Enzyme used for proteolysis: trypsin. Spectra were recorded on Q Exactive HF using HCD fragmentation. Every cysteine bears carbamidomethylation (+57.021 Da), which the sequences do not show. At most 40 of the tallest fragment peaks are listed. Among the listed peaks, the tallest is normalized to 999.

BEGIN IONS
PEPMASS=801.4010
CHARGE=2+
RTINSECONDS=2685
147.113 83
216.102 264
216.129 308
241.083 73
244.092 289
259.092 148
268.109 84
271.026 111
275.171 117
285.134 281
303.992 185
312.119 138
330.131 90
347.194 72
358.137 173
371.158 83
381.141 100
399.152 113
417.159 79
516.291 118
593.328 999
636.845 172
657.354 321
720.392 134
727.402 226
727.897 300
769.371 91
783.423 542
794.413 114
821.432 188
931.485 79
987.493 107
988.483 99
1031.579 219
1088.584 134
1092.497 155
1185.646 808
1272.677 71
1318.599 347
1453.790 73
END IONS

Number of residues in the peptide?
17 residues.

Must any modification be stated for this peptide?
No, none.

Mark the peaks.
m/z 147.113: y1 +K
m/z 275.171: y3 +AG
m/z 720.392: y8
m/z 821.432: y9 +T
m/z 1031.579: y11 +PL
m/z 516.291: y11^2
m/z 1088.584: y12 +G
m/z 1185.646: y13 +P
m/z 593.328: y13^2
m/z 1272.677: y14 +S
m/z 636.845: y14^2
m/z 259.092: b2 +EE
m/z 330.131: b3 +A
m/z 417.159: b4 +S
m/z 241.083: b2-18
m/z 312.119: b3-18
m/z 399.152: b4-18

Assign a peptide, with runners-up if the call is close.
EEASPGPLTSSTGIAGK 0.99

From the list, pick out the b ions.
b2, b3 and b4.

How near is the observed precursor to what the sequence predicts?
Calculated m/z: 801.4045; error: -4.4 ppm.

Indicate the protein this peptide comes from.
Synergin gamma (SYNRG, F1MI41), residues 788 to 804; number of other genes with the same peptide: 1.